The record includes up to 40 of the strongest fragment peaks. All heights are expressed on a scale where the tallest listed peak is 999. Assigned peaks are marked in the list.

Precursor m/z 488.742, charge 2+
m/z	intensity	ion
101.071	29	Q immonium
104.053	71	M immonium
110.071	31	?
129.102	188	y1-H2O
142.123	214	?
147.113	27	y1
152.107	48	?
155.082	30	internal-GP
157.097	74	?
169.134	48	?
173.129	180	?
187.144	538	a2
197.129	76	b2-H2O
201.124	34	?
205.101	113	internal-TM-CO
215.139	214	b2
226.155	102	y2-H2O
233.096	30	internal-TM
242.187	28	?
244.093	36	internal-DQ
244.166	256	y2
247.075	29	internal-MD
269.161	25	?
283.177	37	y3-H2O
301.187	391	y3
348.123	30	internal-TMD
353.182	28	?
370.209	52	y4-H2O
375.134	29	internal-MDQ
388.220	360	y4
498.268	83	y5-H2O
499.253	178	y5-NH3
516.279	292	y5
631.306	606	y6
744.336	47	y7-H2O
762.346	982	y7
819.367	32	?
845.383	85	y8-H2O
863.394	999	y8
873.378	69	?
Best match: ITMDQSGPK
Est. probability: 99%
Other candidates: -
Mods: none; Formula: C40H69N11O15S; Theoretical neutral mass: 975.4695 Da; Backbone bonds with an ion: 8 of 8; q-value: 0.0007; Taxon: Caenorhabditis elegans; Cleavage: one end was not made by the enzyme; Order taken from the database: none

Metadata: The origin of the sample is Caenorhabditis elegans. Cleaved with chymotrypsin.